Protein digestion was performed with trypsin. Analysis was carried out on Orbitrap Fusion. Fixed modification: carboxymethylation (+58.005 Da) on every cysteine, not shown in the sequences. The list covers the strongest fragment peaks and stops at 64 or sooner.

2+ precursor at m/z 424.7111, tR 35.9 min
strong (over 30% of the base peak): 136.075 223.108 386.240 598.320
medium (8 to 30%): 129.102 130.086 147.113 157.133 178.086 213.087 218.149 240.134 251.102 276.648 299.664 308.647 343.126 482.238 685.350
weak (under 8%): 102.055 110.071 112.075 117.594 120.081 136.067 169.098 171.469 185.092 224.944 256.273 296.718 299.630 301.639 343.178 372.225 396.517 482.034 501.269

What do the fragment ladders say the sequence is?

With a charge of 2+, the precursor at m/z 424.7111 amounts to 847.408 Da as a neutral molecule.

y series, C-terminal residue first, counted from water plus a proton (19.018):
y1 147.113: +128.095 = K
y2 218.149: +71.036 = A
y4 386.240: +168.091 = perhaps A + P (order unknown)
y5 501.269: +115.029 = D
y6 598.320: +97.051 = P
y7 685.350: +87.030 = S
Gap from the last y ion to MH+: 163.06 = Y

Putting the steps together: YSPD<gap 168.091>AK. This is not a full sequence.

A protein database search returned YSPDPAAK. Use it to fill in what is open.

168.091 = PA (calculated 168.090)
Whole peptide: calculated 847.408 Da, measured 847.408.

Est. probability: 0.99
Identified fragments:
- y(1)-18, 129.10
- y(1)-17, 130.09
- immonium Y, 136.08
- y(1), 147.11
- internal-PA, 169.10
- internal-SP, 185.09
- internal-PD, 213.09
- y(2), 218.15
- a(2), 223.11
- internal-PAA, 240.13
- b(2), 251.10
- y(6)^2, 299.66
- y(7)^2, 343.18
- y(4), 386.24
- y(5), 501.27
- y(6), 598.32
- y(7), 685.35